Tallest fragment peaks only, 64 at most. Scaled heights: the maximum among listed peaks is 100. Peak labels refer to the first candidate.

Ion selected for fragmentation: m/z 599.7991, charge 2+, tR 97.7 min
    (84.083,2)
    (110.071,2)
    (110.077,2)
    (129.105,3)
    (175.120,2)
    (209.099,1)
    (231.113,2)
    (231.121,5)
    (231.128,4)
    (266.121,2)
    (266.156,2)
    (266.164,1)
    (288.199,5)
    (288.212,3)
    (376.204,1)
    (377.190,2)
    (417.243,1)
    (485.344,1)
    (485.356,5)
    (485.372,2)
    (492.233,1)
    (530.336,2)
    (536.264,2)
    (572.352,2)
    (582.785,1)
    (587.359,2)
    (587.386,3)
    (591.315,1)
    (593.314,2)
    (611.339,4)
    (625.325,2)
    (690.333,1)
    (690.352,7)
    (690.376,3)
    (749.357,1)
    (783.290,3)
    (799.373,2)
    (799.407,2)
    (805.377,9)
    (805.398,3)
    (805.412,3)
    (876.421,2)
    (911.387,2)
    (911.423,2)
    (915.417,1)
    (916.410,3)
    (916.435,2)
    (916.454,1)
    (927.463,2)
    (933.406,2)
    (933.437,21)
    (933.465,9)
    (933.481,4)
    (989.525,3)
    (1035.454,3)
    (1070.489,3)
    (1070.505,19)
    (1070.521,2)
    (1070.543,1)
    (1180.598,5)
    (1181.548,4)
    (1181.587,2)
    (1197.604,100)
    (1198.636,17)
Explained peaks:
175.120 → y1 +R
288.199 → y2 +L
417.243 → y3 +E
530.336 → y4 +I
690.352 → y5 +C(cam)
805.377 → y6 +D
933.437 → y7 +Q
1070.505 → y8 +H
266.164 → b2 +KH
911.387 → b7
915.417 → y7-H2O
916.410 → y7-NH3
376.204 → b3-H2O
377.190 → b3-NH3
110.071 → imm H
Best candidate: KHQDC(cam)IELR
Estimated confidence: 99%
Other contenders: n/a
PTMs: carbamidomethylation on C5 | Molecular formula: C49H83N17O16S | Matched intensity: 25% | Bond coverage: 8 of 8 | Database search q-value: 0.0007 | Protein match: Homoserine dehydrogenase (hom, Q9ZL20) | Protein's organism: Helicobacter pylori | Measured neutral mass: 1197.584 Da | Order not fixed by the main ion series: none

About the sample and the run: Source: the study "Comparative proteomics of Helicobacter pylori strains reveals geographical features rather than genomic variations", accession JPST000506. Sample details: organism: Helicobacter pylori. The sample was digested using trypsin.